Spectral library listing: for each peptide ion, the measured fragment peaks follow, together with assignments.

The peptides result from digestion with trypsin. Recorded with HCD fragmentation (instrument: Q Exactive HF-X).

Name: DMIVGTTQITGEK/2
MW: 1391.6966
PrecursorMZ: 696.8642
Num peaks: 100
104.055 7 imm M
110.073 24
120.083 14
129.104 22 y1-H2O
130.088 5 y1-NH3
136.077 23
143.120 42
147.115 13 y1
159.078 4
171.079 12
171.115 16
173.131 6
175.121 11
185.167 13
186.090 6
186.126 18
187.111 4
197.132 5
201.126 8
213.162 8
214.122 7
214.157 7
219.083 40 a2
223.158 7
225.102 17
227.105 9
230.080 10
245.081 5
247.078 100 b2
251.154 15
272.164 4 int. ITG
283.148 14
298.144 9
300.939 8
301.119 5
302.165 4
320.176 20
333.180 7 y3
338.186 69 y6++
339.168 13
341.187 4
360.162 49 b3
368.159 11
400.225 5 int. QITG
411.252 5
423.278 9
425.220 4
434.229 16 y4
451.273 18
452.260 15
459.234 6 b4
478.245 6
481.248 15
496.259 14
508.287 8 y10-H2O++
515.254 6
526.280 4
551.256 5
555.295 8
565.281 25
568.280 6
583.291 31
588.358 6
598.289 5
609.338 5
650.370 6
651.352 5
652.346 4
655.323 7
656.316 7
660.355 14
661.346 7
668.382 21
669.360 15
675.375 5 y6
678.368 41
679.358 24
680.341 6
689.355 7
751.417 10
770.355 18
776.423 11 y7
841.378 5
852.469 14
877.479 10 y8
883.437 9
916.481 6 y9-H2O
934.495 76 y9
1013.496 5
1015.557 10 y10-H2O
1016.530 5 y10-NH3
1033.566 53 y10
1083.393 7
1146.647 6 y11
1154.574 9
1180.567 10
1206.620 8
1293.645 6
1311.621 14
1313.604 5
Confidence in the match: confident, 99%

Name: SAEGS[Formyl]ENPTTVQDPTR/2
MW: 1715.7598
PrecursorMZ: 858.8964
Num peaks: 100
101.072 5 imm Q
131.083 12 a2
145.099 10
159.079 20 b2
167.095 5
171.078 9
175.121 11 y1
178.076 7
195.090 27
212.105 4
217.595 7
230.116 5
242.153 13
256.098 5
257.127 7
259.094 5
288.124 9 b3
295.100 5
300.123 4
300.914 7
300.953 7
310.117 5
325.190 5
340.166 4
343.115 5
343.686 5
345.145 5 b4
351.684 7
357.216 5
363.202 30
370.213 12
373.224 47 y3
397.139 7
397.213 5
404.227 4
414.173 5
414.241 10
415.154 5
416.783 9
436.225 5
452.294 5
453.253 17
454.235 9
471.261 22
480.227 5
485.280 5
488.249 17 y4
507.773 9 y9++
524.294 6
525.197 6
525.275 7
542.297 7
543.210 7
545.191 6
556.354 6
566.335 26
567.331 6
582.268 4
584.349 16
613.340 6
616.312 36 y5
629.792 9
633.323 5
637.373 10
637.791 16
655.376 11
685.251 4 b7-H2O
686.237 5 b7-NH3
686.364 6
702.360 26
703.252 6 b7
708.416 12
715.384 23 y6
726.422 7
750.346 8
765.356 9
816.421 19 y7
818.400 6
826.405 10
829.402 10
840.430 11
841.426 21
842.417 6
849.893 6 prec-H2O++
850.402 7 prec-H2O++ isotope
909.448 5
917.486 16 y8
975.465 7
977.467 4
996.528 5 y9-H2O
1014.534 100 y9
1080.538 6
1094.526 6
1128.587 19 y10
1170.538 9
1257.610 7 y11
1258.598 7
1274.576 13
1372.648 5 y12
1429.660 12 y13
Confidence in the match: fairly confident, 90%